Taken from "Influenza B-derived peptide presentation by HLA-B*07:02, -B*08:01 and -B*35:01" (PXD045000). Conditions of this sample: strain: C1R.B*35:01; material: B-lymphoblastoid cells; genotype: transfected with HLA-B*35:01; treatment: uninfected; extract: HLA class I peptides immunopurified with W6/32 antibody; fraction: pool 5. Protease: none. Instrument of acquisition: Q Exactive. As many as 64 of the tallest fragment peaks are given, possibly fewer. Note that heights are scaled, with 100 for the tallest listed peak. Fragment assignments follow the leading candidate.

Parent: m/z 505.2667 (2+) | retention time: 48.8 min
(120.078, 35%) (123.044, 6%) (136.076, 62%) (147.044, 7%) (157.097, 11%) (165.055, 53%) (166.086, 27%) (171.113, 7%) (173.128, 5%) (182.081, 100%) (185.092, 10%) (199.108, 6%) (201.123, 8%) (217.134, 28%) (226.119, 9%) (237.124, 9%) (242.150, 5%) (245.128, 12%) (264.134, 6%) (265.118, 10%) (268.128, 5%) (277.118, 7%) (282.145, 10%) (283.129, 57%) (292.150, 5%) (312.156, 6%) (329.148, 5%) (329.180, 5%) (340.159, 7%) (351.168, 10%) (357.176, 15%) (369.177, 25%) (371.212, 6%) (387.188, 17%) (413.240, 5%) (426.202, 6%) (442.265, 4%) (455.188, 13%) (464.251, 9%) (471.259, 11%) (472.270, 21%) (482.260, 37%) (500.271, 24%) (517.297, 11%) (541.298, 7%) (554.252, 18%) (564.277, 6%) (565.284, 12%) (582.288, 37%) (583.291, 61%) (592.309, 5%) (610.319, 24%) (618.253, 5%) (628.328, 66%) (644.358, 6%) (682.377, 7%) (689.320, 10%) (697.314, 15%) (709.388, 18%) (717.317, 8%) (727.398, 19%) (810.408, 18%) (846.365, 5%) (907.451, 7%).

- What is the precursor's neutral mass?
  The calculation (m/z − 1.00728) × 2 returns 1008.519 Da.

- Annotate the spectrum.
  Imm-Y 136.076; a2 157.097; internal-PT-CO 171.113; internal-VT-CO 173.128; y1 182.081; b2 185.092; internal-PT 199.108; internal-VT 201.123; internal-IQ 242.150; y2-H2O 265.118; b3-H2O 268.128; y2 283.129; internal-QVT 329.180; b4-H2O 369.177; b4 387.188; internal-PTTI 413.240; internal-TIQV 442.265; b5-H2O 482.260; b5 500.271; internal-PTTIQ 541.298; b6-H2O 610.319; b6 628.328; b7-H2O 709.388; b7 727.398

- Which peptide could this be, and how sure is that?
  SPTTIQVTY [0.99]

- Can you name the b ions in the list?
  b2, b4, b5, b6 and b7.

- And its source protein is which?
  Protein C1orf43 (C1orf43, Q9BWL3), residues 215 to 223.